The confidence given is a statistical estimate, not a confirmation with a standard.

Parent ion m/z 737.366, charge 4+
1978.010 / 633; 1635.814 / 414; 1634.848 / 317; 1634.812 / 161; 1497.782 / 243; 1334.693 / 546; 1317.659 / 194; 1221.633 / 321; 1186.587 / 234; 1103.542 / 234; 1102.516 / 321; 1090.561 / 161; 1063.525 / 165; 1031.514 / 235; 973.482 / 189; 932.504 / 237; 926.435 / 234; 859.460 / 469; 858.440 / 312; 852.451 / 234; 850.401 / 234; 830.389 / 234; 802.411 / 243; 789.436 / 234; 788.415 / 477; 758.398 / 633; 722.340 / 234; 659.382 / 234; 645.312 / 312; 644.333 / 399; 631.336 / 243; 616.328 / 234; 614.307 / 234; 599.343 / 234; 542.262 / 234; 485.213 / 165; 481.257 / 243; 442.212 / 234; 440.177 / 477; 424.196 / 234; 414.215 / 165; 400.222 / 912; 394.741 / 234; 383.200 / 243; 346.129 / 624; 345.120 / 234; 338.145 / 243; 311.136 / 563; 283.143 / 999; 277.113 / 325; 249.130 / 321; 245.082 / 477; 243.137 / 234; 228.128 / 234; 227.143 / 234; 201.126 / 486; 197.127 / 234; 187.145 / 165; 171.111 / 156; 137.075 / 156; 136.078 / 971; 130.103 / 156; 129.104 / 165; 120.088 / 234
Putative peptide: YFEITDEAPFVHYLNTFTTKEPQR - high, 90%
Matched intensity: 40%
Cleavages seen: 10 of 23
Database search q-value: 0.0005
Measured neutral mass: 2945.435 Da
Fragment ions:
  136.078 imm(Y)
  283.143 a2
  311.136 b2
  383.200 y3-17
  400.222 y3
  440.177 b3
  481.257 internal-PFVH
  758.398 y6
  858.440 y14-18(2+)
  859.460 y7
  1090.561 y9-17
  1221.633 y10
  1317.659 y11-17
  1334.693 y11
  1497.782 y12
  1634.812 y13
  1978.010 y16

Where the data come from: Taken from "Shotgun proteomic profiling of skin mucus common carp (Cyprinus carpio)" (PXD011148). This one is from Cyprinus carpio. Experimental condition: material: skin mucus; treatment: non-exposed control; group: non-exposed control. For digestion, trypsin was used. Instrument for these spectra: TripleTOF 5600.